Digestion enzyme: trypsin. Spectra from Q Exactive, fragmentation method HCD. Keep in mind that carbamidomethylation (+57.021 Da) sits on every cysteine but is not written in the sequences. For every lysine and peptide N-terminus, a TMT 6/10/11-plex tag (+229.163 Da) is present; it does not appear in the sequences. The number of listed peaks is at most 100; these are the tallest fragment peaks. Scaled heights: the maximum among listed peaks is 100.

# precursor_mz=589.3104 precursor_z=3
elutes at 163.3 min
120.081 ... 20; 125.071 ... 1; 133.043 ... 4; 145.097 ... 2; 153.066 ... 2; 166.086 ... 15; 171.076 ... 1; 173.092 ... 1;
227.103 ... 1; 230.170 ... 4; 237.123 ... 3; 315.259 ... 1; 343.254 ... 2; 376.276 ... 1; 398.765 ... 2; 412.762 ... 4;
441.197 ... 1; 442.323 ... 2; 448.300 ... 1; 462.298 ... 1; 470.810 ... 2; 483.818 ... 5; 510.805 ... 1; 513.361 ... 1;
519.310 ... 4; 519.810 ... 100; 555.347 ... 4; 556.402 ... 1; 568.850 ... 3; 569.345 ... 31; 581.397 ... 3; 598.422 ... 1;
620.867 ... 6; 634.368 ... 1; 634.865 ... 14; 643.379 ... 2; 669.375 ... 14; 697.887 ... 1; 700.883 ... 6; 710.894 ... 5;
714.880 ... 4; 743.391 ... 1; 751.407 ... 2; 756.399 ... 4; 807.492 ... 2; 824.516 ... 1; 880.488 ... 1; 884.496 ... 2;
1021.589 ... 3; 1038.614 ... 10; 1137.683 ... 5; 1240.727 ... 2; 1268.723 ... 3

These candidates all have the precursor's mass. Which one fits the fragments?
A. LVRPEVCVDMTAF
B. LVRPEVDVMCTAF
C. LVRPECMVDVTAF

Option B. How many b and y ions match? 9 for A, 15 for B and 8 for C.

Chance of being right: 99%
Labelled peaks:
  120.081 F immonium
  133.043 C(cam) immonium
  145.097 int(TA-CO)
  166.086 y1
  173.092 int(TA)
  227.103 int(PE)
  230.170 tag ion
  237.123 y2
  315.259 a1
  343.254 b1
  412.762 b5²⁺
  441.197 int(PEVD)
  442.323 b2
  462.298 b6²⁺
  510.805 b7-H2O²⁺
  519.810 b7²⁺
  569.345 b8²⁺
  581.397 b3-NH3
  598.422 b3
  634.865 b9²⁺
  714.880 b10²⁺
  756.399 b11-H2O²⁺
  807.492 b5-NH3
  824.516 b5
  1021.589 b7-NH3
  1038.614 b7
  1137.683 b8
  1240.727 a9
  1268.723 b9